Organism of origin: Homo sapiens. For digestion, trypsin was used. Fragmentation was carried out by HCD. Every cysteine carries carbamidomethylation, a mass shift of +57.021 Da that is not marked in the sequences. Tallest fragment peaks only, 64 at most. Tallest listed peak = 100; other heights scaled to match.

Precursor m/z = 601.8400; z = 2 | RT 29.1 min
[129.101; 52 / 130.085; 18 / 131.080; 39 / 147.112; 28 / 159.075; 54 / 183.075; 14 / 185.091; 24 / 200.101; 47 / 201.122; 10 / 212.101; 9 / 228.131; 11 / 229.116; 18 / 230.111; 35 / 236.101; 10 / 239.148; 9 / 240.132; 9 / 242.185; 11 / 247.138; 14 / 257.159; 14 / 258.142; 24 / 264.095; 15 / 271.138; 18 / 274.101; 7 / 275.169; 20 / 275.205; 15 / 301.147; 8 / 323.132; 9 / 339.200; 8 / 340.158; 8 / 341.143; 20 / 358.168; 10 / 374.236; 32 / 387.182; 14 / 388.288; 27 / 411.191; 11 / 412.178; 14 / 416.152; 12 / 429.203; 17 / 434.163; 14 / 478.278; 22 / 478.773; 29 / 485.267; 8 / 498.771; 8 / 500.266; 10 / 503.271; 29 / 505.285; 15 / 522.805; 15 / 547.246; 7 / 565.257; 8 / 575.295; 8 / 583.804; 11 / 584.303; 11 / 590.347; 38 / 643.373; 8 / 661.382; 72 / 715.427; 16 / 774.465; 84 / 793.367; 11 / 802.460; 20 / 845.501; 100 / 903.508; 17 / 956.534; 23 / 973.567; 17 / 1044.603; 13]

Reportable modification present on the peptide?
No, none.

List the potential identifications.
SAAQALASDLKK (good, 90%)

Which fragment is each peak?
845.501 -> y8, 774.465 -> y7, 661.382 -> y6, 159.075 -> b2, 129.101 -> y1-H2O, 200.101 -> internal-AQ, 131.080 -> a2, 590.347 -> y5, 230.111 -> b3, 478.773 -> y9-NH3(2+), 147.112 -> y1, 388.288 -> y3, 956.534 -> y9-NH3, 478.278 -> y9-H2O(2+), 341.143 -> b4-NH3, 271.138 -> internal-AAQ, 130.085 -> y1-NH3, 229.116 -> internal-DL, 429.203 -> b5, 973.567 -> y9, 522.805 -> y10(2+), 275.205 -> y2, 412.178 -> b5-NH3, 387.182 -> internal-LASD, 1044.603 -> y10, 411.191 -> b5-H2O, 242.185 -> internal-LK, 358.168 -> b4, 201.122 -> internal-DL-CO, 212.101 -> b3-H2O, 643.373 -> y6-H2O, 340.158 -> b4-H2O, 274.101 -> internal-ASD

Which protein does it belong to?
Testis-expressed protein 13A (TEX13A, Q9BXU3), residues 102 to 113.

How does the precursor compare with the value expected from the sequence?
The m/z calculates to 601.8406, so the error is -1.0 ppm.

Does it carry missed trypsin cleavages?
No cut occurred after K11, so the count is 1.

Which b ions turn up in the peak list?
b2, b3, b4 and b5.